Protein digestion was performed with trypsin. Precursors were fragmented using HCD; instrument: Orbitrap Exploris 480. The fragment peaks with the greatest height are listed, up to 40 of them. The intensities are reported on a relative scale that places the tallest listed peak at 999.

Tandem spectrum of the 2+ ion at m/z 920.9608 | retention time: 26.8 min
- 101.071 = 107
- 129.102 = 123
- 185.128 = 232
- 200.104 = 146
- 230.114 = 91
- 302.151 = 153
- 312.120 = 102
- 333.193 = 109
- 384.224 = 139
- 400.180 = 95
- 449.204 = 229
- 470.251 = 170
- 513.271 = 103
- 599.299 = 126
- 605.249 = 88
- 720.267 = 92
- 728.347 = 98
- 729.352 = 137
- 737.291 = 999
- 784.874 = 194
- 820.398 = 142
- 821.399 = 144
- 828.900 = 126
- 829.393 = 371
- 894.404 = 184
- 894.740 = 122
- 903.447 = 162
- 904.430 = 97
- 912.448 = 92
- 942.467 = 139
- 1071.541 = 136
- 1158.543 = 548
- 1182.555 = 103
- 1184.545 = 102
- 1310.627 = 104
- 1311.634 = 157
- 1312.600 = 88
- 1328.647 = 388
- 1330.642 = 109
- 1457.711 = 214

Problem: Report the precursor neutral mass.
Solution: Mass (neutral) 1839.907 Da, computed as (m/z − 1.00728) × 2.

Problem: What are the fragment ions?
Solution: 333.193 -> y2+ +WK | 470.251 -> y3+ +H | 599.299 -> y4+ +E | 728.347 -> y5+ +E | 829.393 -> y6+ +T | 942.467 -> y7+ +L | 1158.543 -> y9+ +SE | 1328.647 -> y11+ +GI | 1457.711 -> y12+ +E | 729.352 -> y12++ | 828.900 -> y14++ +AQ | 185.128 -> b2+ +LA | 384.224 -> b4+ +AQ | 513.271 -> b5+ +E | 129.102 -> y1-H2O+ | 1310.627 -> y11-H2O+ | 1311.634 -> y11-NH3+ | 784.874 -> y13-NH3++ | 820.398 -> y14-NH3++ | 912.448 -> p-NH3++ | 200.104 -> int AQ | 400.180 -> int AAQE | 101.071 -> imm. Q

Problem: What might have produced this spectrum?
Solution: LAAQEGISELTEEHWK
Estimated confidence: secure

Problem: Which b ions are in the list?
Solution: b2, b4 and b5.

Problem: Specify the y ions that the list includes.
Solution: y2, y3, y4, y5, y6, y7, y9, y11, y12 and y14.

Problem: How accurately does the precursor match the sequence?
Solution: The deviation from the calculated m/z of 920.9574 is +3.7 ppm.

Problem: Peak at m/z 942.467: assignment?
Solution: m/z 942.467, ion y7+, the last 7 residues (LTEEHWK), charge 1+.